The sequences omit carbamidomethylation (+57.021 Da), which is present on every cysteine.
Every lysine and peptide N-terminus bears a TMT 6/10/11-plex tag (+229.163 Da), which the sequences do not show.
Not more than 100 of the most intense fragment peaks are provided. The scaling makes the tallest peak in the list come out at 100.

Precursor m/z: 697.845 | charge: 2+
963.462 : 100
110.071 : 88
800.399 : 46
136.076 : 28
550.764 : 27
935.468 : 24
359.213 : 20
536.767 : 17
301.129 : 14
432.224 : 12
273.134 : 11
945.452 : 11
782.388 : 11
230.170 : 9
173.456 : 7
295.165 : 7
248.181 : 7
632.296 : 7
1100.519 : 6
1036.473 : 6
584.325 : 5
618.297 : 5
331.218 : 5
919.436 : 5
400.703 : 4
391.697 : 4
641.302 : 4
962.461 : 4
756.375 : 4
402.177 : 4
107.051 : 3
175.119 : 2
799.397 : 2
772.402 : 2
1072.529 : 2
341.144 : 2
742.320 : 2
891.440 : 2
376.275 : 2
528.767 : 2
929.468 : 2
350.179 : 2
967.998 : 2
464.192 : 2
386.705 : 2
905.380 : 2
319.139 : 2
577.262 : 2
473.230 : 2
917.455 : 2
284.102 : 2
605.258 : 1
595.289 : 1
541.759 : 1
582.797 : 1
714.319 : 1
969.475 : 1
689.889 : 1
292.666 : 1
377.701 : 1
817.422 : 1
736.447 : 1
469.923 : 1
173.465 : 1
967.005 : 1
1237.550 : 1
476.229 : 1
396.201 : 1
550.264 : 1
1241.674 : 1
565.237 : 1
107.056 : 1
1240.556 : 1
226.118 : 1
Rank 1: EPQDTYHYL
Certainty: confident, 99%
Could also be: -
Mods: only the fixed ones; Theoretical neutral mass: 1393.6717 Da; Explained intensity: 81%; Species: Homo sapiens; Neutral mass: 1393.675 Da; Termini: one end was not made by the enzyme
Labelled peaks: 110.071 [immonium H] | 136.076 [immonium Y] | 226.118 [internal-PQ] | 230.170 [cleaved tag] | 273.134 [internal-YH-CO] | 295.165 [y2] | 301.129 [internal-YH] | 331.218 [a1] | 341.144 [internal-PQD] | 359.213 [b1] | 402.177 [internal-TYH] | 432.224 [y3] | 464.192 [internal-YHY] | 541.759 [b7-H2O^2] | 550.764 [b7^2] | 565.237 [internal-TYHY] | 584.325 [b3] | 595.289 [y4] | 605.258 [internal-PQDTY] | 632.296 [b8^2] | 742.320 [internal-PQDTYH] | 772.402 [a5] | 782.388 [b5-H2O] | 800.399 [b5] | 935.468 [a6] | 945.452 [b6-H2O] | 963.462 [b6] | 1036.473 [y8] | 1072.529 [a7] | 1100.519 [b7]

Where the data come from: Origin (species): Homo sapiens. Conditions of this sample: material: sperm from semen; clinical group: normal. The digestion used trypsin. The instrument in this experiment was Orbitrap Fusion; ions were fragmented by HCD.